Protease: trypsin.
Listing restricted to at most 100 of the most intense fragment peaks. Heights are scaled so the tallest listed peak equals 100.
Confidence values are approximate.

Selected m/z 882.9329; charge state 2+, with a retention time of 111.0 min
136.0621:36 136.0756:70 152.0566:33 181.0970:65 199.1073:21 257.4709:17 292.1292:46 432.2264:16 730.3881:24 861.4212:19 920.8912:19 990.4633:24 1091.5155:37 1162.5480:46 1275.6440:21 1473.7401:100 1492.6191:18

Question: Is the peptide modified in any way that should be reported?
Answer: The answer is no.

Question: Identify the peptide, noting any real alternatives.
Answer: {"YQPTLATEMGQLQER": "99%"}

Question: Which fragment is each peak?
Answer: 432.2264 y3 | 730.3881 y6 | 861.4212 y7 | 990.4633 y8 | 1091.5155 y9 | 1162.5480 y10 | 1275.6440 y11 | 1473.7401 y13 | 292.1292 b2 | 181.0970 int PT-H2O | 199.1073 int PT | 136.0756 Imm-Y

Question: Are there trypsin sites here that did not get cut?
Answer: None present.

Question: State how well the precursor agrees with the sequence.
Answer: Calculation gives m/z 882.9329, hence an error of 0.0 ppm.

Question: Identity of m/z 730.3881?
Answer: m/z 730.3881 is labelled y6, which refers to the last 6 residues (GQLQER), charge 1+.

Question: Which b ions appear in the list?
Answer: b2.